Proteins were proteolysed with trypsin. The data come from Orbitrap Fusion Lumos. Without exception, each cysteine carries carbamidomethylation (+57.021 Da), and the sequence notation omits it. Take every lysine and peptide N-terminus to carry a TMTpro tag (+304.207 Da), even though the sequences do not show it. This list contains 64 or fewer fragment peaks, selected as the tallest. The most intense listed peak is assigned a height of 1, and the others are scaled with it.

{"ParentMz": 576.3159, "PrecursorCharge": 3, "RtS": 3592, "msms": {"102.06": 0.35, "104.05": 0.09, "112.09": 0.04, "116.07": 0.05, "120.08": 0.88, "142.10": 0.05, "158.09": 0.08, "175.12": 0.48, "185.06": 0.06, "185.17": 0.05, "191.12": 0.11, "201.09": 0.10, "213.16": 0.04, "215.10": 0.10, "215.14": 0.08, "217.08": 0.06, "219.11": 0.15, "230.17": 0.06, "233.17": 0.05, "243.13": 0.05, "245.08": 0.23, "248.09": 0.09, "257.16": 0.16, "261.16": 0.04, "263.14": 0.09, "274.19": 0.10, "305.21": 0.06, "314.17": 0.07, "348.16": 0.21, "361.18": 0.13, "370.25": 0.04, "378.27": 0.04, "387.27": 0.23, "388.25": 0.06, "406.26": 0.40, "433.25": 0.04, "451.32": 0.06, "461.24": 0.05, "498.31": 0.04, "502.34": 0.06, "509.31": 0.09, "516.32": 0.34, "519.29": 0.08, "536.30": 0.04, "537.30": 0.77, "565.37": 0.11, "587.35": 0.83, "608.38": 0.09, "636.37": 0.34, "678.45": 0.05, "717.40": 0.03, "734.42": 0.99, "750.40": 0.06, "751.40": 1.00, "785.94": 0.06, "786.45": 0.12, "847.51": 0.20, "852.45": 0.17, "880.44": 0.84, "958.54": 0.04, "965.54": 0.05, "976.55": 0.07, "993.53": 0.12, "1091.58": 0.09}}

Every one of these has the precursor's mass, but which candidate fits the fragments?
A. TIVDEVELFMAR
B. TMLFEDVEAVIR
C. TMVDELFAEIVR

C. The b and y ions that match come to 2 for A, 5 for B and 15 for C.

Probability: 90%
Explained peaks: y1 at 175.12, y2 at 274.19, y3 at 387.27, y4 at 516.32, y5 at 587.35, y6 at 734.42, y7 at 847.51, y8 at 976.55, y9 at 1091.58, b1 at 406.26, b2 at 537.30, b3 at 636.37, b4 at 751.40, b5 at 880.44, b6 at 993.53, y1-NH3 at 158.09, y2-NH3 at 257.16, y3-NH3 at 370.25, y4-H2O at 498.31, y6-NH3 at 717.40, y8-H2O at 958.54, b2-H2O at 519.29, a1 at 378.27, a2 at 509.31, a3 at 608.38, a5 at 852.45, a6 at 965.54, IV-CO internal at 185.17, FA-CO internal at 191.12, AE internal at 201.09, IV internal at 213.16, VD internal at 215.10, EL-CO internal at 215.14, DE-CO internal at 217.08, FA internal at 219.11, LF-CO internal at 233.17, EL internal at 243.13, DE internal at 245.08, LF internal at 261.16, AEI internal at 314.17, FAE internal at 348.16, ELFA internal at 461.24, Imm-E at 102.06, Imm-M at 104.05, Imm-R-NH3 at 112.09, Imm-F at 120.08, whole tag at 305.21